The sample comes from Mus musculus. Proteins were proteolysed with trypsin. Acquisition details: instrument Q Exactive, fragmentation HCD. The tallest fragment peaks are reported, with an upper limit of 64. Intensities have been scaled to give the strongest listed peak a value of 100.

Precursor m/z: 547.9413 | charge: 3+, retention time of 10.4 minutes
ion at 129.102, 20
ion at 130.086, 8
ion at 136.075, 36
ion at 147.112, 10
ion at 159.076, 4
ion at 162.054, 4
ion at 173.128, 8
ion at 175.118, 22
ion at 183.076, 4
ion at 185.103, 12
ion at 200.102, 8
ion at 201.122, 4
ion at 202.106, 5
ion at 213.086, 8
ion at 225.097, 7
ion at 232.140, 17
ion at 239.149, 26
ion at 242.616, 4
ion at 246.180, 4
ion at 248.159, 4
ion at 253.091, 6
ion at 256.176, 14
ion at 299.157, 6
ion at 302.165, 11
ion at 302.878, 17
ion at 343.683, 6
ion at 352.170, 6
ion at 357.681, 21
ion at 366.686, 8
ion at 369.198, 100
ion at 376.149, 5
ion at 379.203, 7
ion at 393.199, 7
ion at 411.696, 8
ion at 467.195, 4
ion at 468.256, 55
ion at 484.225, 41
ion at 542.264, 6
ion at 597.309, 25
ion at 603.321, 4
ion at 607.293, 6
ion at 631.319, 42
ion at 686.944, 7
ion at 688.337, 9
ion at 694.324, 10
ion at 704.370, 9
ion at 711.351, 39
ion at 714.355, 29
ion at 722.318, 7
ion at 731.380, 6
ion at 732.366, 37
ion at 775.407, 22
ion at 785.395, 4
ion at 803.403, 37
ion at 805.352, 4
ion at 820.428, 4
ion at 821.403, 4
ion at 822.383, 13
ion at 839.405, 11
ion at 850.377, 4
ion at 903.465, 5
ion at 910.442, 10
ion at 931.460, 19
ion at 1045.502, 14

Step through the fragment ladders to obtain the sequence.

The precursor's neutral mass is 1640.802 Da, given m/z 547.9413 and charge 3+.

y series, C-terminal residue first, counted from water plus a proton (19.018):
y1 175.118: +156.100 = R
y2 232.140: +57.022 = G
y3 369.198: +137.058 = H
y4 484.225: +115.027 = D
y5 597.309: +113.084 = L/I
y6 711.351: +114.042 = N
y7 839.405: +128.054 = Q
y8 910.442: +71.037 = A
Interval from the last y ion to the full peptide (MH+): 731.37 = a stretch that the mass alone does not identify

b series read N-terminus first; origin at a proton (1.007):
b2 256.176: +255.169 = a gap consistent with R + V
b4 468.256: +212.080 = a gap consistent with D + P
b5 631.319: +163.063 = Y
b6 732.366: +101.047 = T
b7 803.403: +71.037 = A
b8 931.460: +128.057 = Q
b9 1045.502: +114.042 = N

What the steps support is [gap 255.169][gap 212.080]YTAQNLDHGR; they leave the rest open. L = Leu or Ile.

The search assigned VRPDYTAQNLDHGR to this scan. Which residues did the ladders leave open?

255.169: VR, 255.170 by calculation
212.080: PD, 212.080 by calculation
The peptide's calculated mass is 1640.802 Da.

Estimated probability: 99%
Marked peaks:
y1: 175.118
y2: 232.140
y3: 369.198
y3(2+): 185.103
y4: 484.225
y4(2+): 242.616
y5: 597.309
y5(2+): 299.157
y6: 711.351
y7: 839.405
y8: 910.442
b2: 256.176
b4: 468.256
b5: 631.319
b6: 732.366
b6(2+): 366.686
b7: 803.403
b8: 931.460
b9: 1045.502
y3-NH3: 352.170
y4-NH3: 467.195
y6-NH3: 694.324
y7-H2O: 821.403
y7-NH3: 822.383
y7-NH3(2+): 411.696
b2-NH3: 239.149
b6-H2O: 714.355
b6-H2O(2+): 357.681
b7-H2O: 785.395
b7-H2O(2+): 393.199
a5: 603.321
a6: 704.370
a7: 775.407
a8: 903.465
p-NH3(3+): 542.264
internal AQ: 200.102
internal PD: 213.086
internal DH-CO: 225.097
internal DH: 253.091
internal PDY: 376.149
Imm-Y: 136.075